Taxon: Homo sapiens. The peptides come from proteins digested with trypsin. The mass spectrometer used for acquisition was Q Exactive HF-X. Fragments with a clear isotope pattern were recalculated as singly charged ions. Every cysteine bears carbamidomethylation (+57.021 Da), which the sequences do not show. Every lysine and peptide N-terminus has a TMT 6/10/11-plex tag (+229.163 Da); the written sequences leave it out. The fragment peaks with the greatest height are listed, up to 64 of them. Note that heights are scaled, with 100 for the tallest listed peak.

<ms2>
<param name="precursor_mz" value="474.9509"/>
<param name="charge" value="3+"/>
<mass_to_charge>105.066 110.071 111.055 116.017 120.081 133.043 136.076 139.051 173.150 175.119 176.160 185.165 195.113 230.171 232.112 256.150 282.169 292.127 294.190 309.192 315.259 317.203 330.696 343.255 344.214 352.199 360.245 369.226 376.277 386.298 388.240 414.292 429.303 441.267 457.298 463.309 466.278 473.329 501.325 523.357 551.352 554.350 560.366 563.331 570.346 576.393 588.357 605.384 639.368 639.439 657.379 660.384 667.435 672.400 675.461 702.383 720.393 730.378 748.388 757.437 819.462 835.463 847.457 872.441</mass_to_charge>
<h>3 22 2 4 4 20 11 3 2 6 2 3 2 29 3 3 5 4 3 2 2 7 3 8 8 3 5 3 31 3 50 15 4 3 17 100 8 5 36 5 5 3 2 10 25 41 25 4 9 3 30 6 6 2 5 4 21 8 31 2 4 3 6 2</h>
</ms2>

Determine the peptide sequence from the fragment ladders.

Neutral precursor mass: 1421.831 Da, from m/z 474.9509 at charge 3+.

For the y series, read from the C-terminus and start from water plus a proton (19.018):
y1 376.277: +357.259 = K(+229.16)
y2 463.309: +87.032 = S
y3 576.393: +113.084 = L/I
y4 675.461: +99.068 = V
The last y ion falls 747.38 short of MH+, which corresponds to a gap, not read here

b series | from N-terminus | start H+ (1.007):
b1 317.203: +316.196 = S with the terminal +229.16
b2 388.240: +71.037 = A
b3 501.325: +113.085 = L/I
b4 588.357: +87.032 = S
b5 748.388: +160.031 = C(+57.02)
b6 847.457: +99.069 = V
MH+ - H2O - last b ion: 557.37 = a gap, not read here

The spectrum is assigned to SALSCVISK, calculated mass 1421.832 Da. The mass differences alone cannot distinguish L from I.

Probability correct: 99%
Marked peaks:
  376.277 y1
  463.309 y2
  576.393 y3
  675.461 y4
  317.203 b1
  388.240 b2
  501.325 b3
  588.357 b4
  748.388 b5
  847.457 b6
  570.346 b4-18
  730.378 b5-18
  360.245 a2
  473.329 a3
  720.393 a5
  819.462 a6
  133.043 imm C(cam)
  230.171 tag ion